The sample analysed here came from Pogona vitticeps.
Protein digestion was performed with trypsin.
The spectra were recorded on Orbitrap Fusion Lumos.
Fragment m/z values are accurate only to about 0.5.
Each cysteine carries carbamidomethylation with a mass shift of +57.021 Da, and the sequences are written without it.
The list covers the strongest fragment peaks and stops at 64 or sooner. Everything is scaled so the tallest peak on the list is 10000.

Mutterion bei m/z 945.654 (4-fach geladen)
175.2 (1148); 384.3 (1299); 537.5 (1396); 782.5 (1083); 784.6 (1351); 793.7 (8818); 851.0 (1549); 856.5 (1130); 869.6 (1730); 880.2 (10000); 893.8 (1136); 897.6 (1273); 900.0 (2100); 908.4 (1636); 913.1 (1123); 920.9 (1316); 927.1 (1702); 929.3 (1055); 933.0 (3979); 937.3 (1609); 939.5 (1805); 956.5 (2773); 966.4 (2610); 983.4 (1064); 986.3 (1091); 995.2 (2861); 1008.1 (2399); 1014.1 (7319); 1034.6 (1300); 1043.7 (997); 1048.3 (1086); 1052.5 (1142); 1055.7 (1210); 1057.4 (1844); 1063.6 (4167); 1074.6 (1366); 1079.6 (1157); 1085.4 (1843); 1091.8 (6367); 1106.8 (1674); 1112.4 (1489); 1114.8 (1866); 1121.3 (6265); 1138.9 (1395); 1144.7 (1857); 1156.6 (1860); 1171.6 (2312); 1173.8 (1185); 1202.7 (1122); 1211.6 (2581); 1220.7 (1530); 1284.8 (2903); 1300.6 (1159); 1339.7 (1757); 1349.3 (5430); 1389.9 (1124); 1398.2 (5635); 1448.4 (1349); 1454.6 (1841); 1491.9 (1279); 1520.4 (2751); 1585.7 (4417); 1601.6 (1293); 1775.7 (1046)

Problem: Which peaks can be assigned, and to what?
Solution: 537.5 y4, 782.5 y7 +SGT, 869.6 y8 +S, 956.5 y9 +S, 1171.6 y11 +SQ, 1300.6 y12 +E, 1585.7 y15 +PGM, 793.7 y15^2, 908.4 y17^2 +DD, 1034.6 y19^2 +HD, 1284.8 y24^2, 1349.3 y25^2 +E, 900.0 y25^3, 1398.2 y26^2 +V, 933.0 y26^3, 1448.4 y27^2 +V, 1491.9 y28^2 +S, 1520.4 y29^2 +G, 1014.1 y29^3, 1121.3 y32^3 +SSF, 1144.7 y33^3 +A, 1173.8 y34^3 +S, 939.5 y9-17, 1339.7 b27-18^2, 175.2 y1 or b2, 851.0 y16^2 or y24-18^3, 966.4 b11-18 or y18^2, 1091.8 y21^2 or y31^3, 1202.7 y35^3 or b36^3

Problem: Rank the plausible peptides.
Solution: SSSSASSFGSVVEEQEGGHDDDPGMESQSSSGTPHKR
Match confidence: very high